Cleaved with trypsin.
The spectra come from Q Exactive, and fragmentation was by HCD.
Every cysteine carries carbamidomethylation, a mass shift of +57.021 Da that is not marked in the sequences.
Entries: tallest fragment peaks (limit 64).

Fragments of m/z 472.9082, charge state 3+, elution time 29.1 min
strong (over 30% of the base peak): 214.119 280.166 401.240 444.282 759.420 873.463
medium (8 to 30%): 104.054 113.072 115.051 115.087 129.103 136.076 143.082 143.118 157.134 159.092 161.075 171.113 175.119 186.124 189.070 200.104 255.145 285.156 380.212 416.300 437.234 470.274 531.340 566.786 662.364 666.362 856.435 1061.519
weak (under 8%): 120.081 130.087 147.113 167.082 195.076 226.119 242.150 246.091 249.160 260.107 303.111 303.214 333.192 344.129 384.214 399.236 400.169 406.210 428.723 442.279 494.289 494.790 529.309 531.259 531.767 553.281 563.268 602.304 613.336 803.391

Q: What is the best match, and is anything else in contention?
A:
1) (carb)-AVAAGMNPMDLKR | fairly confident, 85%

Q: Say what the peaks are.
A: 104.054 = imm. M; 115.051 = b1; 115.087 = internal-AA-CO; 143.082 = internal-AA; 143.118 = internal-VA-CO; 161.075 = internal-GM-CO; 171.113 = internal-VA; 175.119 = y1; 186.124 = a2; 189.070 = internal-GM; 200.104 = internal-AAG; 214.119 = b2; 242.150 = internal-VAA; 246.091 = internal-MN; 260.107 = internal-AGM; 285.156 = b3; 303.111 = internal-GMN; 303.214 = y2; 344.129 = internal-PMD; 380.212 = y6(2+); 400.169 = internal-GMNP; 416.300 = y3; 428.723 = y7-NH3(2+); 437.234 = y7(2+); 531.259 = y9(2+); 566.786 = y10(2+); 602.304 = y11(2+); 662.364 = y5; 759.420 = y6; 856.435 = y7-NH3; 873.463 = y7; 1061.519 = y9

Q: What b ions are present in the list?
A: b1, b2 and b3.